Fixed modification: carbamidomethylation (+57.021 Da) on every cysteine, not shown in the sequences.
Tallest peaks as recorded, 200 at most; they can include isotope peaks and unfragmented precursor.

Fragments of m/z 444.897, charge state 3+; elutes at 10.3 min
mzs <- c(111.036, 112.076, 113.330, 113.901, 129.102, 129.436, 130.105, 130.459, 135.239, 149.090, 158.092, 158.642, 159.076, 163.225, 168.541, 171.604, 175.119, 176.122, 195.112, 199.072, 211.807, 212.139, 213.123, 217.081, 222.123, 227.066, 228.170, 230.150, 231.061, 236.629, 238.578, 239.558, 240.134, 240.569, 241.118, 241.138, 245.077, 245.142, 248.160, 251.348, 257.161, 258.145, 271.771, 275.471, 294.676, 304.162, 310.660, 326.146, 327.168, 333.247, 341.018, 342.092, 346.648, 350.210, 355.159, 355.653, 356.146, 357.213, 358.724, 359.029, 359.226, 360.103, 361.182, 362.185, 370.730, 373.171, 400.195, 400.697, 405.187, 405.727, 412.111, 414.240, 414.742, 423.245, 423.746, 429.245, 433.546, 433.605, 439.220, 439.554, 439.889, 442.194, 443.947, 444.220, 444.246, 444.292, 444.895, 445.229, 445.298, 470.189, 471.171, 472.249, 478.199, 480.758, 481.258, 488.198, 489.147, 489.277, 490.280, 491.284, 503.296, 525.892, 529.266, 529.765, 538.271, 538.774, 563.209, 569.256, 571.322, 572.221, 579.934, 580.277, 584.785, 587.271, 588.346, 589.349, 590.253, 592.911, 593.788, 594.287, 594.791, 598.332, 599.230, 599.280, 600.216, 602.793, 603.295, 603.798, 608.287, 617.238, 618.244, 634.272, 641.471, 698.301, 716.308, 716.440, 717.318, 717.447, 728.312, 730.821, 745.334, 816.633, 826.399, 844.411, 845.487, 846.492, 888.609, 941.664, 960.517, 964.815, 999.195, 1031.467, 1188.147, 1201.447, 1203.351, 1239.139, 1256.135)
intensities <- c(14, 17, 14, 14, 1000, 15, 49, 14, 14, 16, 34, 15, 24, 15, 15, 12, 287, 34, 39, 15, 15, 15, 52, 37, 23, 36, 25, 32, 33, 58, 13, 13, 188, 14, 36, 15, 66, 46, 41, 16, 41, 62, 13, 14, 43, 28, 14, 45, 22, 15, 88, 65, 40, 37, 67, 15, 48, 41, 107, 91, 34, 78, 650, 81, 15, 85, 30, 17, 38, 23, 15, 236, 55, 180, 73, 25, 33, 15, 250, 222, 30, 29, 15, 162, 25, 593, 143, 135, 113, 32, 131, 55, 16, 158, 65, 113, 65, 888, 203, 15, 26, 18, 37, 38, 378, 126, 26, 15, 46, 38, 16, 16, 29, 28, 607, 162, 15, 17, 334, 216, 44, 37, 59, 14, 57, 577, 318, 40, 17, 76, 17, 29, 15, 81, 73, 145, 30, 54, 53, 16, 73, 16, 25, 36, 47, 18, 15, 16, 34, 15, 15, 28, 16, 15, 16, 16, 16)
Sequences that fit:
1) KEDDEKVKGER | 99%
Elemental formula: C54H93N17O22
Theoretical neutral mass: 1331.6681 Da
Explained intensity: 70%
Protein match: Leiomodin-1 (LMOD1, P29536)
Position in protein: 217-227
Organism: Homo sapiens
Neutral mass: 1331.669 Da
Order not fixed by the main ion series: none
Peaks accounted for:
158.092	y1-NH3
175.119	y1
176.122	y1 isotope
217.081	internal ED-CO
227.066	internal ED-H2O
228.170	internal KV
230.150	a2
231.061	internal DD
236.629	y4-NH3++
240.134	b2-H2O
241.118	b2-NH3
241.138	b2-H2O isotope
245.077	internal ED
245.142	y4++
258.145	b2
294.676	y5++
304.162	y2
342.092	internal EDD-H2O
350.210	y6-NH3++
355.159	b3-H2O
356.146	b3-NH3
357.213	internal EKV
358.724	y6++
359.226	y6++ isotope
360.103	internal EDD
361.182	y3
362.185	y3 isotope
373.171	b3
414.240	y7-H2O++
414.742	y7-H2O++ isotope
423.245	y7++
423.746	y7++ isotope
439.220	prec-NH3+++
439.554	prec-NH3+++ isotope
439.889	prec-NH3+++ 2nd isotope
444.895	prec+++
445.229	prec+++ isotope
470.189	b4-H2O
471.171	b4-NH3
472.249	y4-NH3
480.758	y8++
481.258	y8++ isotope
488.198	b4
489.147	internal EDDE
489.277	y4
490.280	y4 isotope
491.284	y4 2nd isotope
529.266	y9-H2O++
529.765	y9-H2O++ isotope
538.271	y9++
538.774	y9++ isotope
571.322	y5-NH3
588.346	y5
589.349	y5 isotope
593.788	y10-H2O++
594.287	y10-H2O++ isotope
594.791	y10-H2O++ 2nd isotope
599.230	b5-H2O
600.216	b5-NH3
602.793	y10++
603.295	y10++ isotope
603.798	y10++ 2nd isotope
617.238	b5
618.244	b5 isotope
716.440	y6
717.447	y6 isotope
728.312	b6-NH3
745.334	b6
826.399	b7-H2O
844.411	b7
845.487	y7
846.492	y7 isotope
960.517	y8

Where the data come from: Species: Homo sapiens. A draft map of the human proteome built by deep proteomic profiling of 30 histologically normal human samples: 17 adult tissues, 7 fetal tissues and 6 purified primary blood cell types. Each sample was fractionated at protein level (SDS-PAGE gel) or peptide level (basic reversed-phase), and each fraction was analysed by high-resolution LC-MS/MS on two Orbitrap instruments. The sample: clinical group: histologically normal; time: adult; material: urinary bladder; extract: SDS-PAGE gel protein fractionation; method: gel fractionation, LTQ Orbitrap Elite; fraction: 09. Digestion protease: trypsin. Dissociation method: HCD.